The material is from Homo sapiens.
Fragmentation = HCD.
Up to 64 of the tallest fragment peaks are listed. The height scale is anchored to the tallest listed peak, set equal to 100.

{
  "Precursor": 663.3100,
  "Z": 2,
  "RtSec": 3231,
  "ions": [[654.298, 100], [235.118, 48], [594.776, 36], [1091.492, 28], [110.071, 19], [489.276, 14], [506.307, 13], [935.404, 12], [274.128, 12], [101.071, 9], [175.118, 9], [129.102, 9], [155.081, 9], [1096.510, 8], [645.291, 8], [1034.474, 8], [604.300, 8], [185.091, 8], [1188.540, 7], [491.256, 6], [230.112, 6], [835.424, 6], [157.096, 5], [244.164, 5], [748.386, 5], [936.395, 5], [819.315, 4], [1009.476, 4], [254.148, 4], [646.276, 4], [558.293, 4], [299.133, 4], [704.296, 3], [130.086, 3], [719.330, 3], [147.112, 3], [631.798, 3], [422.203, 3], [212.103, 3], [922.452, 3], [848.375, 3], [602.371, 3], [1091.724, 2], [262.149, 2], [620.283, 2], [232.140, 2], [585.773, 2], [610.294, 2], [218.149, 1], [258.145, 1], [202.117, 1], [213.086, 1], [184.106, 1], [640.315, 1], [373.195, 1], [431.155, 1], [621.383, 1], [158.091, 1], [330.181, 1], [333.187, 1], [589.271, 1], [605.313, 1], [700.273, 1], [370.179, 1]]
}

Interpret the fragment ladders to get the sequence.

The neutral mass of the precursor (m/z 663.3100, 2+) is 1324.605 Da.

y-ion series, C-terminus onward, starting at 19.018 (water plus a proton):
y1 175.118: +156.100 = R
y2 262.149: +87.031 = S
y4 489.276: +227.127 = tentatively A + R, or L/I + N, or Q + V, order unknown
y5 604.300: +115.024 = D
y6 719.330: +115.030 = D
y7 848.375: +129.045 = E
y8 935.404: +87.029 = S
y9 1034.474: +99.070 = V
y10 1091.492: +57.018 = G
y11 1188.540: +97.048 = P
Spacing between the final y ion and MH+: 137.07 = H

Putting the steps together: HPGVSEDD<gap 227.127>SR. This is not a full sequence.

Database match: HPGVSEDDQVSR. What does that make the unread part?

Gap 227.127 -> QV (227.127)
Calculated mass 1324.601 Da; observed 1324.605 Da.

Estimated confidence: 90%
Interpreted peaks: 101.071 is Imm-Q, 110.071 is Imm-H, 129.102 is internal GV-CO, 155.081 is internal PG, 157.096 is internal GV, 158.091 is y1-NH3, 175.118 is y1, 235.118 is b2, 254.148 is internal PGV, 262.149 is y2, 274.128 is b3-H2O, 373.195 is b4-H2O, 489.276 is y4, 585.773 is y11-H2O++, 589.271 is b6-H2O, 594.776 is y11++, 604.300 is y5, 654.298 is p-H2O++, 704.296 is b7-H2O, 719.330 is y6, 848.375 is y7, 935.404 is y8, 1034.474 is y9, 1091.492 is y10, 1188.540 is y11